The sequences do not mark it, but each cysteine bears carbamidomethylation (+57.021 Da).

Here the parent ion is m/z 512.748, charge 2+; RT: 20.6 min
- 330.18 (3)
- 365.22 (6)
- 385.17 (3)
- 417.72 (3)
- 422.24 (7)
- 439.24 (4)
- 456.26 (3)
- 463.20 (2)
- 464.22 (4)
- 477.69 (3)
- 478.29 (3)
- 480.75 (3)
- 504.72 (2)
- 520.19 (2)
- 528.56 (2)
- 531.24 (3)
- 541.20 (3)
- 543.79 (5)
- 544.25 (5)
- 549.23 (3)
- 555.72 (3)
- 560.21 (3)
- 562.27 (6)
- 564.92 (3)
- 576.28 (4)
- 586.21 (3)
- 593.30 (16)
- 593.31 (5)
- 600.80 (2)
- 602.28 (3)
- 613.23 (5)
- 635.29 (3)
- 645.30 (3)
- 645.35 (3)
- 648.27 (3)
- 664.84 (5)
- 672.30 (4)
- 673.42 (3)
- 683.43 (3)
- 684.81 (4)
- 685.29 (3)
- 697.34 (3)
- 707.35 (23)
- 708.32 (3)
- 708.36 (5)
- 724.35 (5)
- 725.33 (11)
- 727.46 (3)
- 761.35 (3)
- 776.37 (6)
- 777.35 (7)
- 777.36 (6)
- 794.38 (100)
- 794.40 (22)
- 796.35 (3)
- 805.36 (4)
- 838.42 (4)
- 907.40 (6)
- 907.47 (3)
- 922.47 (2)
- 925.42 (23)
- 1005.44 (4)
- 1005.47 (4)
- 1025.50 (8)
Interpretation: VMSNGNGFAK (99%)
Elemental formula: C43H69N13O14S
Theoretical neutral mass: 1023.4808 Da
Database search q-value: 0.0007
Source protein: 4-hydroxyphenylpyruvate dioxygenase (hppD, A0A3M7THX7)
Stretches of unproven order: G5-N6, G7-K10
What each peak is: 794.38: y8 | 925.42: y9 | 707.35: y7 | 593.30: y6 | 422.24: y4 | 777.36: y8-NH3 | 776.37: y8-H2O | 907.40: y9-H2O | 576.28: y6-NH3

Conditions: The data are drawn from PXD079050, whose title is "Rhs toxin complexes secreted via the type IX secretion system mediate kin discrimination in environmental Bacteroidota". The sample was sourced from Chryseobacterium nematophagum. Sample conditions: material: culture supernatant (secreted proteins); time: overnight culture; extract: TCA precipitation. Digestion enzyme: trypsin. The spectra were recorded on timsTOF HT.